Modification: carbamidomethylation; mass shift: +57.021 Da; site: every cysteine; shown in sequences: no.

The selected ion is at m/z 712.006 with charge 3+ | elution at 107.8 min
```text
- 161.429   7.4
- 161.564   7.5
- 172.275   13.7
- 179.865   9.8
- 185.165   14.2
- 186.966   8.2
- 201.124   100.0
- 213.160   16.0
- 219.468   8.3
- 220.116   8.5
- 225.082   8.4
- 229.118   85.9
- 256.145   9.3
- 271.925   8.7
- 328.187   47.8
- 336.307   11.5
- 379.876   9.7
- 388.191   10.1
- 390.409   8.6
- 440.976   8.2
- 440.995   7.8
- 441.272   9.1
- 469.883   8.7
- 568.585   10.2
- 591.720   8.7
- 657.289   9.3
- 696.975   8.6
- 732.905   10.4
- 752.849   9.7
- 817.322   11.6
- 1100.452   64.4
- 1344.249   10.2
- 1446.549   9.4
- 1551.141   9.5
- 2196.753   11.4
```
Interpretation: DLVLVEFFAPWCGHCQR (confidence 90%)
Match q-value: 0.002 | Measured neutral mass: 2132.996 Da
Fragment matches:
internal LV-CO: 185.165
a2: 201.124
internal LV: 213.160
b2: 229.118
b3: 328.187
b4: 441.272
y5: 657.289
y6: 817.322
y8: 1100.452

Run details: Digestion enzyme: trypsin. The peptides were measured on Q Exactive.